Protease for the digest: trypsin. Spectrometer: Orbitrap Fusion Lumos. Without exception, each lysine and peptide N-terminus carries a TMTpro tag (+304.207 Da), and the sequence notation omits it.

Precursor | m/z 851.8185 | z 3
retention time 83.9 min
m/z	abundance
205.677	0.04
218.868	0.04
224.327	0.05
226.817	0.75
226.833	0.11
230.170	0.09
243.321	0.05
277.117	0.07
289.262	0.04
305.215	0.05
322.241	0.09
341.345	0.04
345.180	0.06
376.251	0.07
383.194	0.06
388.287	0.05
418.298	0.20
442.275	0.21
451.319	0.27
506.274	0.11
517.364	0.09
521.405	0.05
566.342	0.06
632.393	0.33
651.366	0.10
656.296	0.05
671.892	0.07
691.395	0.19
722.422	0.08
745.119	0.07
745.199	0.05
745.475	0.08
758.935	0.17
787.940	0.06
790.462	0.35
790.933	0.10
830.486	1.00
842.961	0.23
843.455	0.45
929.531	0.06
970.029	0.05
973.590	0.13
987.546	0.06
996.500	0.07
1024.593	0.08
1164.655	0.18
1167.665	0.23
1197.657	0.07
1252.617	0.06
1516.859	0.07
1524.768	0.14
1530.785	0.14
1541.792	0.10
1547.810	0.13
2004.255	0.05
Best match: LVDIVEPTEKTVDALM[+15.9949]R
Certainty: 90%
Chemical formula: C100[13C]14H195N23[15N]4O35S; Error: -1.7 ppm; Cleavages seen: 6 of 16; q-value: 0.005
Annotated peaks: 830.486 -> parent-CH4SO 3+; 632.393 -> b3; 442.275 -> y4-CH4SO; 418.298 -> b1; 758.935 -> y11-CH4SO 2+; 973.590 -> b6; 506.274 -> y4; 790.933 -> y11 2+; 517.364 -> b2; 1024.593 -> b13 2+; 745.475 -> b4; 1516.859 -> y11-CH4SO; 305.215 -> intact tag